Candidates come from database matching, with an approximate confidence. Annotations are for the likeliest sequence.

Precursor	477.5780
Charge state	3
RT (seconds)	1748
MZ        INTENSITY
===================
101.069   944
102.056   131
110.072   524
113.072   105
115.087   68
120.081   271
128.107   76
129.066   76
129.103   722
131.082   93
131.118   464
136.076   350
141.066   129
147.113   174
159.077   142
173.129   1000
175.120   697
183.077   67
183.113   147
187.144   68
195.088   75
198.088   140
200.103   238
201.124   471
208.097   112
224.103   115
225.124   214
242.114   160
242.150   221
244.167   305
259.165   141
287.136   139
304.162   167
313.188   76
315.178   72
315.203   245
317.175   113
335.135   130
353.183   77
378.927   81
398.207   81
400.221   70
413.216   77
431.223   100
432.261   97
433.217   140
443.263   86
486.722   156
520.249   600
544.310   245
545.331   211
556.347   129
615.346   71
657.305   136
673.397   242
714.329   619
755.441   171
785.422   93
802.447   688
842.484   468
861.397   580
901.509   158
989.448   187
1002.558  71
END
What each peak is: y1 +R = 175.120 | y4 +SGN = 433.217 | y5 +S = 520.249 | y6 +H = 657.305 | y7 +G = 714.329 | y8 +F = 861.397 | y9 +Q = 989.448 | b2 +IQ = 242.150 | y9-NH3++ = 486.722 | b2-NH3 = 225.124 | imm. H = 110.072 | imm. F = 120.081
Rank 1: IQSLQFGHSSGNR (99%)
Formula: C60H95N21O20 | Calculated mass: 1429.7062 Da | Share of listed intensity explained: 29% | Backbone bonds with an ion: 8 of 12 | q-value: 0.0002 | Source protein: DUF4340 domain-containing protein (FUT82_00115, A0A0B7GZ54) | Residues the ladder does not order: I1-Q2, S3-L4, S10-N12
Further peaks fit a co-eluting peptide: ISAQIQAPK/2 at m/z 478.28, with y1 = 147.113 | b2 = 201.124 | y2 = 244.167 | y3 = 315.203 | b4 = 400.221 | y4 = 443.263 | y5 = 556.347 | y7 = 755.441

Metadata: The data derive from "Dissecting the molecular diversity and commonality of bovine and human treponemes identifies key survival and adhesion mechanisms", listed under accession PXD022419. Sample conditions: material: cell pellet. Cleaved with trypsin. MS used: Q Exactive.